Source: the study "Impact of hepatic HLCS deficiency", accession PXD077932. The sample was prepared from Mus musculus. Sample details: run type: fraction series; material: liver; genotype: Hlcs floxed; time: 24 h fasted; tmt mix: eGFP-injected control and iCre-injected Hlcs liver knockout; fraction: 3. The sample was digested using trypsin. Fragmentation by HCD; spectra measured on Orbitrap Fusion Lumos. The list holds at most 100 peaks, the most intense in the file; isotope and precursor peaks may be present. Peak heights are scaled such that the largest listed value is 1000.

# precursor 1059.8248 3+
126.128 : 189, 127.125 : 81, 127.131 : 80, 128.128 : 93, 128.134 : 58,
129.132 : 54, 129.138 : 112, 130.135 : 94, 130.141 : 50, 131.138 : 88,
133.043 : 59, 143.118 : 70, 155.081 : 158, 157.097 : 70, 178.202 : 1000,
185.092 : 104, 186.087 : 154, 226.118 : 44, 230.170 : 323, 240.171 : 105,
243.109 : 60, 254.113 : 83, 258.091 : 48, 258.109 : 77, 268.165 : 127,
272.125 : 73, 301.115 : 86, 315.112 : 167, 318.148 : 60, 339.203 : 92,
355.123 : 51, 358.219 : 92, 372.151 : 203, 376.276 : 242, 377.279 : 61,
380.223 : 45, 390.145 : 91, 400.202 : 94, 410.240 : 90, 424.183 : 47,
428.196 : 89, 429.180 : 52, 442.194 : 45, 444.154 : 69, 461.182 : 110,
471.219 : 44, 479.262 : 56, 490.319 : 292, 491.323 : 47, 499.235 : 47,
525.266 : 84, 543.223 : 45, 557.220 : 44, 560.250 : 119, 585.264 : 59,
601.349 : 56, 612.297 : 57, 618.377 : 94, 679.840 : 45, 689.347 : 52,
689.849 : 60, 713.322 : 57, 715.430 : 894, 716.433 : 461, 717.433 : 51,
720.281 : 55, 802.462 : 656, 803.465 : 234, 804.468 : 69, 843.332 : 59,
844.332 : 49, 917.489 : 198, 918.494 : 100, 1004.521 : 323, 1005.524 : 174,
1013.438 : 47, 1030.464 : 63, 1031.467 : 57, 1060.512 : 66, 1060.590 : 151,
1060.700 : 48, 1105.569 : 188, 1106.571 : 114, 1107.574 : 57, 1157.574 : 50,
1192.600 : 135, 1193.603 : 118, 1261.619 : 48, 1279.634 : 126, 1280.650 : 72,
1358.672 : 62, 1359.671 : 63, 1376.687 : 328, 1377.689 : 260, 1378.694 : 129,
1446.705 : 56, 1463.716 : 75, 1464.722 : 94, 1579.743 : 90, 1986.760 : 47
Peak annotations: 376.276 (y1); 490.319 (y2); 618.377 (y3); 715.430 (y4); 358.219 (y4^2); 802.462 (y5); 917.489 (y6); 1004.521 (y7); 1105.569 (y8); 1192.600 (y9); 1279.634 (y10); 1376.687 (y11); 1463.716 (y12); 186.087 (b2); 301.115 (b3); 372.151 (b4); 471.219 (b5); 585.264 (b6); 713.322 (b7); 1030.464 (b10); 601.349 (y3-17); 1261.619 (y10-18); 1358.672 (y11-18); 1359.671 (y11-17); 679.840 (y11-18^2); 355.123 (b4-17); 843.332 (b8-17); 1013.438 (b10-17); 155.081 (int(PG)); 157.097 (int(SP-28)); 185.092 (int(SP)); 226.118 (int(PQ)); 243.109 (int(NQ)); 254.113 (int(SPS-18)); 258.091 (int(C[Carbamidomethyl]P)); 258.109 (int(ADA)); 268.165 (int(PGI)); 272.125 (int(SPS)); 315.112 (int(C[Carbamidomethyl]PG)); 318.148 (int(M[Oxidation]AV)); 339.203 (int(PGIA)); 390.145 (int(NQM[Oxidation])); 410.240 (int(PGIAA)); 428.196 (int(AVC[Carbamidomethyl]P)); 461.182 (int(NQM[Oxidation]A)); 525.266 (int(PGIAAD)); 133.043 (imm C(cam)); 230.170 (tag ion); 126.128 (reporter); 127.125 (reporter); 127.131 (reporter); 128.128 (reporter); 128.134 (reporter); 129.132 (reporter); 129.138 (reporter); 130.135 (reporter); 130.141 (reporter); 131.138 (reporter); 377.279 (y1+i); 491.323 (y2+i); 716.433 (y4+i); 717.433 (y4+2i); 803.465 (y5+i); 804.468 (y5+2i); 844.332 (b8-17+i); 918.494 (y6+i); 1005.524 (y7+i); 1031.467 (b10+i); 1106.571 (y8+i); 1107.574 (y8+2i); 1193.603 (y9+i); 1377.689 (y11+i); 1378.694 (y11+2i); 1464.722 (y12+i)
Candidate: NADAVNQM[Oxidation]AVC[Carbamidomethyl]PGIAADSPSSTSDSPQNK[TMT6plex]
Assignment confidence: 0.99
Chemical formula: C125[13C]4H210N37[15N]O51S2
Calculated mass: 3176.4553 Da
Explained intensity: 79%
Bonds covered: 19 of 28
Protein: Multiple PDZ domain protein (Mpdz, Q8VBX6)
Position in protein: 1420-1448
Protein's organism: Mus musculus
Residues the ladder does not order: N1-A2, M8-V10, C11-D17